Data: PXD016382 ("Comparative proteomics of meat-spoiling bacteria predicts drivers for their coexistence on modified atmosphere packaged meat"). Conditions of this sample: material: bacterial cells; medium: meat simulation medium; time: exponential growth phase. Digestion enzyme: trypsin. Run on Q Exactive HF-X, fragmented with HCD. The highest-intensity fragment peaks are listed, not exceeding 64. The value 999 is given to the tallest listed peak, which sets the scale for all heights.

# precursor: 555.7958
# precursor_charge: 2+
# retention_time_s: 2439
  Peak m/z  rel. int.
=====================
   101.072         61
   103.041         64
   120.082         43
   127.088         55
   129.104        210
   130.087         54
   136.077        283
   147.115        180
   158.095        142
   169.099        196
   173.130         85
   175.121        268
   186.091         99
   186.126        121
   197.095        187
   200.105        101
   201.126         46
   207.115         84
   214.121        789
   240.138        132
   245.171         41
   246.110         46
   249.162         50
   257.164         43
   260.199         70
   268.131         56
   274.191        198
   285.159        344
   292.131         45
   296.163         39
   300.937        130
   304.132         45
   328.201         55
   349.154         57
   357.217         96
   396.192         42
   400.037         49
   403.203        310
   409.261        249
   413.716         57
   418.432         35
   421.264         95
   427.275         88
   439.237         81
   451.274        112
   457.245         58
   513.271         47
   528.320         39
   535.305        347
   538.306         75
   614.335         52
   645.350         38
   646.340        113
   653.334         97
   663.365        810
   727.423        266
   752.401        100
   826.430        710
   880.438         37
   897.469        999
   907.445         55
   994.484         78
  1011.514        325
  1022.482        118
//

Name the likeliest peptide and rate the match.
VNAYQNFVR
Conf.: 99%
Lower-ranked matches: none

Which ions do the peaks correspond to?
mz,ion
897.47,y7
663.37,y5
214.12,b2
826.43,y6
535.31,y4
285.16,b3
1011.51,y8
136.08,imm Y
175.12,y1
274.19,y2
197.10,b2-NH3
158.10,y1-NH3
186.13,a2
646.34,y5-NH3
186.09,internal NA
421.26,y3
994.48,y8-NH3
101.07,imm Q
349.15,internal NAY
413.72,y6++
268.13,b3-NH3
292.13,internal YQ
120.08,imm F
257.16,a3
880.44,y7-NH3